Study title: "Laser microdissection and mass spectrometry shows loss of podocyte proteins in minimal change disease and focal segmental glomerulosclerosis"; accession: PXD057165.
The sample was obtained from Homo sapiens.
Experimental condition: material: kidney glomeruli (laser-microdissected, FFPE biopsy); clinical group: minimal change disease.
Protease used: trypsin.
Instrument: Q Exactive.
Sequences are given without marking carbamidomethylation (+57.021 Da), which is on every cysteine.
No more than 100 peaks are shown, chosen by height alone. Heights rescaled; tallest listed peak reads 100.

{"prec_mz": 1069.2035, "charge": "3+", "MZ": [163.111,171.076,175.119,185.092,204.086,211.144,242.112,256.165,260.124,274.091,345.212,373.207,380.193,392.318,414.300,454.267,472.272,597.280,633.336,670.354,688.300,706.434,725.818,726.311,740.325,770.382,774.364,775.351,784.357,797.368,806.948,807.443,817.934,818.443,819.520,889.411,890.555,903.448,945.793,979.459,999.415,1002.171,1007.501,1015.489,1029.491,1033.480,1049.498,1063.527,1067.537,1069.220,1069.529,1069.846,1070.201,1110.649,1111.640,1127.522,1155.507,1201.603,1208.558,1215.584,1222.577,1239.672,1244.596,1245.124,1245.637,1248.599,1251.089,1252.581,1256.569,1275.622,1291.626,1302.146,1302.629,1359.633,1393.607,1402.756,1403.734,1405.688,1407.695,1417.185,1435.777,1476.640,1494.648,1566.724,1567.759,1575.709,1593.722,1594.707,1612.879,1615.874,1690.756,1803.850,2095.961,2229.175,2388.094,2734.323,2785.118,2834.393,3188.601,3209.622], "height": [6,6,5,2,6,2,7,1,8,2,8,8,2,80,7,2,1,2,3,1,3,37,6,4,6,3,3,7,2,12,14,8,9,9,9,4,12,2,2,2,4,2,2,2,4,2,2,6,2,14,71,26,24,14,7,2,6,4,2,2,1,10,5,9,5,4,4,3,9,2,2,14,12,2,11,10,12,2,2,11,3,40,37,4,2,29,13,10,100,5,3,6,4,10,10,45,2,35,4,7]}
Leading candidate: TTGIVMDSGDGVTHTVPIYEGYALPHAILR, carrying a sodium ion in place of a proton (+21.982 Da) at an undetermined site [0.90]
Assignments: 175.12 y(1); 706.43 y(6); 819.52 y(7); 890.56 y(8); 1110.65 y(10); 1239.67 y(11); 1402.76 y(12); 1612.88 y(14); 806.95 y(14)^2+; 1302.15 y(24)^2+; 1417.19 y(26)^2+; 260.12 b(3); 373.21 b(4); 472.27 b(5); 740.33 b(7); 999.42 b(10); 1155.51 b(12); 1256.57 b(13); 1393.61 b(14); 1494.65 b(15); 1593.72 b(16); 797.37 b(16)^2+; 1690.76 b(17); 1803.85 b(18); 2095.96 b(20); 2734.32 b(26); 345.21 y(6)-NH3^2+; 185.09 b(2)-H2O; 242.11 b(3)-H2O; 454.27 b(5)-H2O; 688.30 b(14)-H2O^2+; 1476.64 b(15)-H2O; 1575.71 b(16)-H2O; 1063.53 parent-NH3^3+; 211.14 PI internal; 807.44 y(14)^2+ isotope